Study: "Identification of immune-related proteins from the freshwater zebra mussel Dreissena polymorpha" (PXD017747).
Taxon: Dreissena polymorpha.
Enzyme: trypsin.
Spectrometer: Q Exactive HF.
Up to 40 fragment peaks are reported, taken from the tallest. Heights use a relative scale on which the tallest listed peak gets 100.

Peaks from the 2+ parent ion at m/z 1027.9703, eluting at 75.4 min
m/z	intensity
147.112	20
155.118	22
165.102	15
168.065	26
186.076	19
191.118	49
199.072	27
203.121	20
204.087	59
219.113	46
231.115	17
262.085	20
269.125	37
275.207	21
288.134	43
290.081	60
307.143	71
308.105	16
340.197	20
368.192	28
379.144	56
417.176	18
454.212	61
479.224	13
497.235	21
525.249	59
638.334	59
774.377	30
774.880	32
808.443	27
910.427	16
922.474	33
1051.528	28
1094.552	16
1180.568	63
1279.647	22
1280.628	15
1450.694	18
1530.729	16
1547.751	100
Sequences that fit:
1. AFC(+57.02)EPGNVEENGILAFC(+57.02)K 0.99
Elemental formula: C89H135N23O29S2
Error: +1.1 ppm
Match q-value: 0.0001
Precursor neutral mass: 2053.926 Da
Order not shown by the fragments: A1-F2, G6-N7, G12-I13
Marked peaks: 1547.751 -> y14, 307.143 -> y2, 1180.568 -> y10, 454.212 -> y3, 290.081 -> internal-C(+57.02)E, 525.249 -> y4, 638.334 -> y5, 379.144 -> b3, 191.118 -> a2, 219.113 -> b2, 269.125 -> internal-PGN, 922.474 -> y8, 774.880 -> y14^2+ M+1, 774.377 -> y14^2+, 368.192 -> internal-PGNV, 1051.528 -> y9, 808.443 -> y7, 1279.647 -> y11, 497.235 -> internal-PGNVE, 147.112 -> y1, 262.085 -> internal-C(+57.02)E-CO, 1450.694 -> y13, 308.105 -> internal-FC(+57.02), 1530.729 -> y14-NH3